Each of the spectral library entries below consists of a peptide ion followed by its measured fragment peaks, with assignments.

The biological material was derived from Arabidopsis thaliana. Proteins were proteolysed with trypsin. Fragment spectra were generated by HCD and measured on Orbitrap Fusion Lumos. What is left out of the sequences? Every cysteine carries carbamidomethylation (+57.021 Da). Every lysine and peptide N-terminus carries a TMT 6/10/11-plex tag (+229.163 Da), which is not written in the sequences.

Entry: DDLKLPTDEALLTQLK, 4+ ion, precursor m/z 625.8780
```text
178.311;44
230.114;56 int(TQ)
230.171;111 intact tag
300.208;46
355.162;77
376.277;464 y1
443.178;42 int(PTDE)
460.225;49 b2
465.788;78 b4++
489.361;393 y2
521.293;36
522.330;322 b5++
600.393;78 y3-NH3
602.335;41
617.119;35
617.420;200 y3
621.379;70 b7++
628.700;40
634.377;49
678.894;325 b8++
687.418;34
688.420;181
718.467;268 y4
729.418;40
742.914;53
743.415;513 b9++
764.936;106
778.432;80
778.934;999 b10++
821.478;84
822.409;45
831.552;56 y5
834.974;38
835.476;559 b11++
859.454;48
859.954;66
860.455;83
892.017;77 b12++
898.557;89
933.536;50 b13-H2O++
```
Est. probability: 99%

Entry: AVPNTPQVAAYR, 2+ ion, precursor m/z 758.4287
```text
124.063;46
136.076;42 imm(Y)
149.045;64
167.056;47
175.119;108 y1
178.311;461
226.119;63 int(PQ)
230.171;315 intact tag
239.094;71
248.180;44
273.213;208 a1
287.088;60
299.062;286
301.208;669 b1
321.156;49 y2-NH3
325.187;75 int(PQV)
355.070;63
359.029;193
372.281;251 a2
376.276;70
400.276;508 b2
415.037;70
480.258;42 y4
611.373;67 b4
712.419;174 b5
736.415;63
804.436;182 y7
905.485;55 y8
937.530;42 b7
966.500;44
1019.527;57 y9
1072.550;58
1116.577;999 y10
1178.664;46 b10
1215.644;164 y11
1286.681;63
1341.705;47
1357.716;127
1358.718;299
1361.724;163
```
Est. probability: 99%

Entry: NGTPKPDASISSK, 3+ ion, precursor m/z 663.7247
```text
175.119;184
178.309;440
230.170;700 intact tag
343.255;77
344.214;110 b1
376.277;337 y1
401.237;91 b2
463.309;96 y2
464.804;159
474.289;89 a3
475.345;99
478.802;202 b5++
490.324;89
502.284;215 b3
508.335;130
516.264;83
550.341;195 y3
584.340;70
584.842;999 b7++
600.376;171
604.404;101
619.400;75
635.336;149
647.409;433
649.049;134
658.055;95 parent-NH3+++
658.385;134 parent-NH3+++ M+1
744.447;211 y10++
750.456;91 y5
821.495;536 y6
823.481;120 y12++
852.414;73
880.502;93
907.516;130
916.023;274
916.524;695
936.519;71 y7
1033.575;375 y8
1168.526;197
1674.911;108
```
Est. probability: 99%

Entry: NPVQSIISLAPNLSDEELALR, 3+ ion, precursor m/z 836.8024
```text
120.081;83
175.119;72 y1
178.309;560
201.123;72 int(SI)
212.103;136 int(PN)
230.170;165 intact tag
256.673;73
264.086;87
334.700;73
344.213;106 b1
363.155;119
369.211;220 int(SLAP)
376.276;261
378.216;140
420.760;74
425.754;205
434.759;88
447.313;175
472.324;70 y4
540.335;167 b3
627.403;77
647.428;68
668.393;168 b4
730.410;172 y6
737.415;245 b5-H2O
755.425;384 b5
762.455;73
828.429;129
868.509;283 b6
875.542;114
932.467;176 y8
981.593;115 b7
1045.553;82 y9
1050.615;250 b8-H2O
1068.626;113 b8
1159.594;120 y10
1252.748;69 b10
1256.648;999 y11
1327.686;183 y12
1527.803;78 y14
```
Est. probability: 99%

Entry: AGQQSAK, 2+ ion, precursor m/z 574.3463
```text
110.060;23
175.119;52
175.156;23
178.309;49
188.160;48
229.167;23
230.170;542 intact tag
248.181;22
273.213;121 a1
301.208;188 b1
358.229;76 b2
375.256;23
376.277;198 y1
447.314;100 y2
458.293;59 a3
486.288;147 b3
503.315;37
534.346;188 y3
542.842;23
565.340;66 parent-H2O++
565.834;169 parent-NH3++
586.351;53 a4
614.347;132 b4
644.392;24 y4-H2O
645.378;40 y4-NH3
662.404;148 y4
673.383;31 a5
701.379;119 b5
744.421;38 a6
772.417;100 b6
790.431;74
847.484;238 y6
918.521;197
971.544;20
972.536;69
973.534;106
975.544;44
989.557;442
990.558;999
993.567;405
```
Est. probability: 99%